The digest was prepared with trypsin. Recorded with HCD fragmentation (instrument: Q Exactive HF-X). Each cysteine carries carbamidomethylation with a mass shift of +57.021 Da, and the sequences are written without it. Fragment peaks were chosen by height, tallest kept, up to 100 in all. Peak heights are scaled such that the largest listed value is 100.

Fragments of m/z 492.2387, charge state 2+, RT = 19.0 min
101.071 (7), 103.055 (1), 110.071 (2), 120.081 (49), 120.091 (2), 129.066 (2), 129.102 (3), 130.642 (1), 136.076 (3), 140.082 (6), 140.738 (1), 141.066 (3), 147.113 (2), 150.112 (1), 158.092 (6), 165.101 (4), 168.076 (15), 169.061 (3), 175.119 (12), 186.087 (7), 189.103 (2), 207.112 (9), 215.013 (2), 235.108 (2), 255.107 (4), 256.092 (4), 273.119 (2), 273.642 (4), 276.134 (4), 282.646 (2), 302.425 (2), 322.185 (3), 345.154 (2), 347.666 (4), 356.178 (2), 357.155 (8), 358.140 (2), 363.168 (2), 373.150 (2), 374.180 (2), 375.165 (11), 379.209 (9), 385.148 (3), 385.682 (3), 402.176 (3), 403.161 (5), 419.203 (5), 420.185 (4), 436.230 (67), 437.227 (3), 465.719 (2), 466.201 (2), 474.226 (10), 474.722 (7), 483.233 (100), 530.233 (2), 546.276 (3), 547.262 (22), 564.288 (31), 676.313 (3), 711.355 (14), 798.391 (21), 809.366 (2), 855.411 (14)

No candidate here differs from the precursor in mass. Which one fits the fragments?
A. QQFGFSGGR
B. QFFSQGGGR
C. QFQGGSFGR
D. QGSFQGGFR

QGSFQGGFR (D).

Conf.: 0.99
Identified fragments: a1 at 101.071, immonium F at 120.081, a2 at 158.092, b2-H2O at 168.076, b2-NH3 at 169.061, y1 at 175.119, b2 at 186.087, internal-SF-CO at 207.112, internal-SF at 235.108, b3-H2O at 255.107, b3-NH3 at 256.092, b3 at 273.119, internal-FQ at 276.134, y5^2 at 282.646, y2 at 322.185, internal-SFQ-H2O at 345.154, y6-NH3^2 at 347.666, y6^2 at 356.178, internal-SFQ at 363.168, y3 at 379.209, b4-H2O at 402.176, b4-NH3 at 403.161, y4-NH3 at 419.203, b4 at 420.185, y4 at 436.230, p-H2O^2 at 483.233, b5-H2O at 530.233, y5-NH3 at 547.262, y5 at 564.288, y6 at 711.355, y7 at 798.391, b8 at 809.366, y8 at 855.411